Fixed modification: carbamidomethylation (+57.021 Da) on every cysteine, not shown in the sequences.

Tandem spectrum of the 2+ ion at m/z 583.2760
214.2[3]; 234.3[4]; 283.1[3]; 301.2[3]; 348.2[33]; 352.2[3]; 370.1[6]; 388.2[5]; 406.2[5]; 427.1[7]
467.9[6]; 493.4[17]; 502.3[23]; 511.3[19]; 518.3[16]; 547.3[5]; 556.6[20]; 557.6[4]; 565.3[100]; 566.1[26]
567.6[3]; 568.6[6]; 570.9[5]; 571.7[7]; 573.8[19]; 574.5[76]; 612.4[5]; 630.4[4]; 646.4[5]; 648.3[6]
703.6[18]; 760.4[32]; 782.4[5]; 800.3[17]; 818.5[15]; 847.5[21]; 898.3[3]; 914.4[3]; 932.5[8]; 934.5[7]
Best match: GSSSSGGQGINSK - 99%
Modified residues: none
Elemental formula: C44H76N16O21
Calculated monoisotopic mass: 1164.5371 Da
Error: +0.3 ppm
Matched intensity: 58%
Bond coverage: 9 of 12
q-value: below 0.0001
Fragment ions: b3-H2O at 214.2; y2 at 234.3; b4-H2O at 301.2; y3 at 348.2; y7^2+ at 352.2; b5-H2O at 388.2; b5 at 406.2; y10^2+ at 467.9; b7-H2O or y11-H2O^2+ at 502.3; y11^2+ at 511.3; y5 at 518.3; p-H2O^2+ at 574.5; b8-H2O at 630.4; y6 at 646.4; b8 at 648.3; y7 at 703.6; y8 at 760.4; b10-H2O at 800.3; b10 at 818.5; y9 at 847.5; b11-H2O at 914.4; b11 at 932.5; y10 at 934.5

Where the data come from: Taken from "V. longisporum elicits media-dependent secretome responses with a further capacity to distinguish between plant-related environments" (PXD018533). Taxonomy: Verticillium longisporum. Protein cleavage by trypsin. Instrument used: LTQ Orbitrap Velos. Fragmentation used: CID. MS2 resolution: low (0.5 m/z tolerance).